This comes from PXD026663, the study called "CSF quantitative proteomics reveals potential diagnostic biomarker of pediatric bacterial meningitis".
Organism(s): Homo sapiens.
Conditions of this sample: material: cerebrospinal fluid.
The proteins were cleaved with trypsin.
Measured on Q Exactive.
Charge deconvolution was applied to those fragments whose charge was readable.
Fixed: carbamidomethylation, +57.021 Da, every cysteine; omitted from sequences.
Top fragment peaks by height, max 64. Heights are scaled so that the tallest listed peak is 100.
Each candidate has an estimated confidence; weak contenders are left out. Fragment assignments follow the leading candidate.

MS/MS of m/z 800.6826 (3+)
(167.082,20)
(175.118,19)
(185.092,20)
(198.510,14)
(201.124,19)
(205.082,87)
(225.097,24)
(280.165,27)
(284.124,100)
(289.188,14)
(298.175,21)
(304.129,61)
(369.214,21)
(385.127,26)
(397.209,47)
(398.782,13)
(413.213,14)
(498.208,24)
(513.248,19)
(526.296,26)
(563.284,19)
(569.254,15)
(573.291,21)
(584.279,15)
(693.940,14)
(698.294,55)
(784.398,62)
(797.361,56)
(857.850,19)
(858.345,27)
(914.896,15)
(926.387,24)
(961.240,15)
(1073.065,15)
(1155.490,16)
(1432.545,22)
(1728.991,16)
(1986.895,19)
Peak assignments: y2 +AD 205.082, y6 573.291, b2 +SH 225.097, b3 +C 385.127, b4 +I 498.208, b5 +A 569.254, b6 +E 698.294, b7 +V 797.361, b8 +E 926.387, b10 +ND 1155.490, b15++ 857.850, int(LPS-H2O) 280.165, int(PAD) 284.124, int(LPS) 298.175, int(PSLA) 369.214, int(PADL) 397.209, b15++ M+1 858.345
Candidates, best first:
  SHCIAEVENDEM(ox)PADLPSLAAD (80%)
  SHCIAEVENDEMP(ox)ADLPSLAAD (15%)
From protein: Albumin (ALB, P02768)
Residues: 311-332
Protein's organism: Homo sapiens